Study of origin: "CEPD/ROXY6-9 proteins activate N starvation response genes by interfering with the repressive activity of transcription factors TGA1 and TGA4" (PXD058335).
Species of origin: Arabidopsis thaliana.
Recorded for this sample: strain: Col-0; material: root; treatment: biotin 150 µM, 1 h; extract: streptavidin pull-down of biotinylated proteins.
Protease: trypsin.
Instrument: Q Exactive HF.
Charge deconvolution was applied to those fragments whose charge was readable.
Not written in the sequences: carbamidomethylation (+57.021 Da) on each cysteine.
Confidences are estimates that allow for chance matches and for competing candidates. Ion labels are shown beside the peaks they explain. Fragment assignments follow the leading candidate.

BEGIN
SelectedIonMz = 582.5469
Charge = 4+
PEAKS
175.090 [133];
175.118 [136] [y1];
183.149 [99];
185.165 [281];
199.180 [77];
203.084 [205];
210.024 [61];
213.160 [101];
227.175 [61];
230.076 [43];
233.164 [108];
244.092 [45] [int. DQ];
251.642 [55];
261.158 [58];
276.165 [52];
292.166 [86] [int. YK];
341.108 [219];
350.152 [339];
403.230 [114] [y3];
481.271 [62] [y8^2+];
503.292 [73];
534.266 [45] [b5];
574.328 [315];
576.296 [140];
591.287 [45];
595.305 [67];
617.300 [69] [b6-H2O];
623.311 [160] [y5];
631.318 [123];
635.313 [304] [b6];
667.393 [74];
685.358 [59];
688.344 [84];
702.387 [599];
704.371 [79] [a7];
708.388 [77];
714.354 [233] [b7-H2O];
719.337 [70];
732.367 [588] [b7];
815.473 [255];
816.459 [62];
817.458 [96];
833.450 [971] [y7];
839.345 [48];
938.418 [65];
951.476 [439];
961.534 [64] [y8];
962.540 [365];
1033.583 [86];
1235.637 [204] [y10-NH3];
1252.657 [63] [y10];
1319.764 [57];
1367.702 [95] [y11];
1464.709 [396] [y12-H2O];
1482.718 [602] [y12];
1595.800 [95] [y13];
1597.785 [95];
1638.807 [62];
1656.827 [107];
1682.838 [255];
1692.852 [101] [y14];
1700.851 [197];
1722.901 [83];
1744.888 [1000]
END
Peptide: GPLHETPIS[Formyl]DQYKPLGYLDR (confidence 90%)
Formula: C105H159N27O33
Calculated mass: 2326.1594 Da
Precursor mass error: -0.4 ppm
Share of listed intensity explained: 40%
Bonds covered: 11 of 19